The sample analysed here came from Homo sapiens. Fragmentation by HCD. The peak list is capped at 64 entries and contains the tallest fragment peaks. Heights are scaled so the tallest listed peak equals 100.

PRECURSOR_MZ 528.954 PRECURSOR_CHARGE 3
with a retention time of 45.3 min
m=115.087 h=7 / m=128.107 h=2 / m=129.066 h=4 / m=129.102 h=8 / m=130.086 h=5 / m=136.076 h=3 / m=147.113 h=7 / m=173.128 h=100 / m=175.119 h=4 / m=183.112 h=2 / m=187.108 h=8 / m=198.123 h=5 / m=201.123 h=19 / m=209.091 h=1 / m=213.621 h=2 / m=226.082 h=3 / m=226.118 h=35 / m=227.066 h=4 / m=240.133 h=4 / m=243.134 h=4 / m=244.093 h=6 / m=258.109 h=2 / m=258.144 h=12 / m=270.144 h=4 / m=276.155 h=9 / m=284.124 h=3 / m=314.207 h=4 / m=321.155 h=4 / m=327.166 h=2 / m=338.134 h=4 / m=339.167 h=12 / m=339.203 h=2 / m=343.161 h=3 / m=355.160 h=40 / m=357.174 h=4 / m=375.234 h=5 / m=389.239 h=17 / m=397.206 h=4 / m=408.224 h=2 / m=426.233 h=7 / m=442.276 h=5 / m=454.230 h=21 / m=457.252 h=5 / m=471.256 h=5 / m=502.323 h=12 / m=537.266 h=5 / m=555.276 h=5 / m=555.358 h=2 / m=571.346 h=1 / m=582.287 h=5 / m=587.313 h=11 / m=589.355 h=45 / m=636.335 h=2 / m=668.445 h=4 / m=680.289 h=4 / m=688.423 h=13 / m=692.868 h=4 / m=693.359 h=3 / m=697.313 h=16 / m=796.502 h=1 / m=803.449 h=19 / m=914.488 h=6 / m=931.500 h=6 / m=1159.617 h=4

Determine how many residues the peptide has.
A total of 14 residues.

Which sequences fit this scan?
SLPQEVQDVSLLEK, 0.99

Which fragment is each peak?
y1-H2O = 129.102 | y1-NH3 = 130.086 | y1 = 147.113 | a2 = 173.128 | b2-H2O = 183.112 | VS internal = 187.108 | PQ-CO internal = 198.123 | b2 = 201.123 | PQ internal = 226.118 | LE internal = 243.134 | QD internal = 244.093 | QE internal = 258.109 | y2-H2O = 258.144 | y2 = 276.155 | SLL internal = 314.207 | QEV-H2O internal = 339.167 | LPQ internal = 339.203 | VQD internal = 343.161 | PQE internal = 355.160 | QEV internal = 357.174 | y3 = 389.239 | b4-H2O = 408.224 | b4 = 426.233 | PQEV internal = 454.230 | y8-H2O(2+) = 457.252 | y4 = 502.323 | b5-H2O = 537.266 | b5 = 555.276 | y5-H2O = 571.346 | PQEVQ internal = 582.287 | y5 = 589.355 | b6-H2O = 636.335 | y6 = 688.423 | y12(2+) = 692.868 | PQEVQD internal = 697.313 | y7 = 803.449 | y8-NH3 = 914.488 | y8 = 931.500 | y10 = 1159.617